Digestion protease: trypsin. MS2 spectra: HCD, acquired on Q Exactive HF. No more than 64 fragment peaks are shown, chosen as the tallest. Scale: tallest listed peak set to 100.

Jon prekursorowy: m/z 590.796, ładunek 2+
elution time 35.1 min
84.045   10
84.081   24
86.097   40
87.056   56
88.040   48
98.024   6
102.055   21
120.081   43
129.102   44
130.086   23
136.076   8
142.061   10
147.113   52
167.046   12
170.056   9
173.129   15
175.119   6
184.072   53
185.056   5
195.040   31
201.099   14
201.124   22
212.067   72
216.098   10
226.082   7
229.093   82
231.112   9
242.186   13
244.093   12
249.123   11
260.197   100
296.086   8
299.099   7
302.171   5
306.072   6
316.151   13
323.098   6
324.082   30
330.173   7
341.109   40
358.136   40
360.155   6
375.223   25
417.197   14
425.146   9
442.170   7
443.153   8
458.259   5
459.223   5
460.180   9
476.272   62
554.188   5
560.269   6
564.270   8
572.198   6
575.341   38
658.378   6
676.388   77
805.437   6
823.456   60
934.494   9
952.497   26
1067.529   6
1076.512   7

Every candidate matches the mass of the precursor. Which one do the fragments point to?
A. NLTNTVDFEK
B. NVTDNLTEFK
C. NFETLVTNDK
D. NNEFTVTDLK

Answer: D
Series b and y, matched ions: 1 for A, 1 for B, 1 for C and 10 for D.

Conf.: 99%
Explained peaks: y1 = 147.113 | y2 = 260.197 | y3 = 375.223 | y4 = 476.272 | y5 = 575.341 | y6 = 676.388 | y7 = 823.456 | y8 = 952.497 | b2 = 229.093 | b3 = 358.136 | y1-H2O = 129.102 | y1-NH3 = 130.086 | y2-H2O = 242.186 | y4-H2O = 458.259 | y6-H2O = 658.378 | y8-H2O = 934.494 | b2-NH3 = 212.067 | b3-NH3 = 341.109 | a1 = 87.056 | a2 = 201.099 | internal-TV-CO = 173.129 | internal-TV = 201.124 | internal-NE-CO = 216.098 | internal-NE-H2O = 226.082 | internal-FT-H2O = 231.112 | internal-NE = 244.093 | internal-FT = 249.123 | internal-TVT = 302.171 | internal-VTD = 316.151 | internal-TVTD = 417.197 | imm(E-H2O) = 84.045 | imm(K-NH3) = 84.081 | imm(L/I) = 86.097 | imm(D) = 88.040 | imm(E) = 102.055 | imm(F) = 120.081